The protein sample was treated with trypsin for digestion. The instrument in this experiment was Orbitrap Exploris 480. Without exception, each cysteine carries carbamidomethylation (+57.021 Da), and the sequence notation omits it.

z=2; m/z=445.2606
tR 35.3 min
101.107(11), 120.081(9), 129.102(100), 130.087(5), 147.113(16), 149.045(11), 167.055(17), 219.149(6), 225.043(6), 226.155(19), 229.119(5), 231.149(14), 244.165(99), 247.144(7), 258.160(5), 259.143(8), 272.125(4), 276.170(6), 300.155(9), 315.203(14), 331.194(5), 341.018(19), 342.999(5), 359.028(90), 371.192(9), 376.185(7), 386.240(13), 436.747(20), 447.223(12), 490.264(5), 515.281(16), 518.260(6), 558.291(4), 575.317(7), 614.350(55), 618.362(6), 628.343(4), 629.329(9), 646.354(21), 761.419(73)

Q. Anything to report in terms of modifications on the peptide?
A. No, none to report.

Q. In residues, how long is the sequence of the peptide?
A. 8 residues in total.

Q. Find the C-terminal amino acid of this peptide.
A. The residue is lysine (K).

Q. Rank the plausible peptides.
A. KFVEAAPK
P(correct): 99%

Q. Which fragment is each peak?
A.
- 101.107: a1
- 120.081: F immonium
- 129.102: y1-H2O
- 130.087: y1-NH3
- 147.113: y1
- 219.149: internal-FV-CO
- 226.155: y2-H2O
- 229.119: internal-VE
- 244.165: y2
- 247.144: internal-FV
- 258.160: b2-H2O
- 259.143: b2-NH3
- 272.125: internal-EAA
- 276.170: b2
- 300.155: internal-VEA
- 315.203: y3
- 371.192: internal-VEAA
- 376.185: internal-FVE
- 386.240: y4
- 436.747: precursor-NH3++
- 447.223: internal-FVEA
- 515.281: y5
- 558.291: b5-NH3
- 575.317: b5
- 614.350: y6
- 618.362: a6
- 628.343: b6-H2O
- 629.329: b6-NH3
- 646.354: b6
- 761.419: y7

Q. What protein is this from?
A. Large ribosomal subunit protein bL12m (MNP1, P53163), residues 159 to 166.

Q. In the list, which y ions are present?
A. y1, y2, y3, y4, y5, y6 and y7.